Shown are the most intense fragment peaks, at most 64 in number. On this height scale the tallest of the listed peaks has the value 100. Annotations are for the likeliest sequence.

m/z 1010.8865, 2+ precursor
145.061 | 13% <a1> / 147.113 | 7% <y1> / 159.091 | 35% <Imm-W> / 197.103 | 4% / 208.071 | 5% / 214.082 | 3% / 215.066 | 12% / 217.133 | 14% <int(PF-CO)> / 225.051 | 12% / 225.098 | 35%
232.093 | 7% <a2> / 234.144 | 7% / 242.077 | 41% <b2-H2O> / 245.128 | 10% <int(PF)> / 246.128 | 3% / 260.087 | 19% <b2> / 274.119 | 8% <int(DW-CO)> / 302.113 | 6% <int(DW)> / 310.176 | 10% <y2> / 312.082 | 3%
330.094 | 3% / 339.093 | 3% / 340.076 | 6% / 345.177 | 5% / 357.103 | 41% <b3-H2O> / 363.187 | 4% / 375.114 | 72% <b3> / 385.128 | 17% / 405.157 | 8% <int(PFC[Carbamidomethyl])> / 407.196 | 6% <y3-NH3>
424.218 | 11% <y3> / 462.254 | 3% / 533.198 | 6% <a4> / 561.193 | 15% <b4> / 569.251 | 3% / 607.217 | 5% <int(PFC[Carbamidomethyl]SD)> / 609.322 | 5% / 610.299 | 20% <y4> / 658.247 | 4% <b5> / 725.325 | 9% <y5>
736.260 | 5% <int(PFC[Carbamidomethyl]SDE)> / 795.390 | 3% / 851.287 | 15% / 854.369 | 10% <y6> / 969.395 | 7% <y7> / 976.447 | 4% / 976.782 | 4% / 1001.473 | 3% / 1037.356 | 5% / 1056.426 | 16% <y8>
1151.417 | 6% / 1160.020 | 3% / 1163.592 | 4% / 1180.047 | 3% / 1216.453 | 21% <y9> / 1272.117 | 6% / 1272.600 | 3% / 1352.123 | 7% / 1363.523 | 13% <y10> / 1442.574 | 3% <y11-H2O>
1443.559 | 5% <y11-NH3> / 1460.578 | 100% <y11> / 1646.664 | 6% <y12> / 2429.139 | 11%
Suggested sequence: [Carbamidomethyl]-DSDWPFC[Carbamidomethyl]SDEDWNYK
Assignment confidence: 70%
Measured neutral mass: 2019.758 Da

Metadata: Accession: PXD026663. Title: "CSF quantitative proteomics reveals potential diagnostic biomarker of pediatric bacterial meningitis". Organism: Homo sapiens. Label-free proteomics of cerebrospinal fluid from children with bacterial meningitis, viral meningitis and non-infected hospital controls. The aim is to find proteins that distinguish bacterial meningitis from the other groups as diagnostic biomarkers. Experimental condition: material: cerebrospinal fluid. Protease used: trypsin. Instrument used: Q Exactive. The software merged each recognised isotope cluster into one peak at charge 1.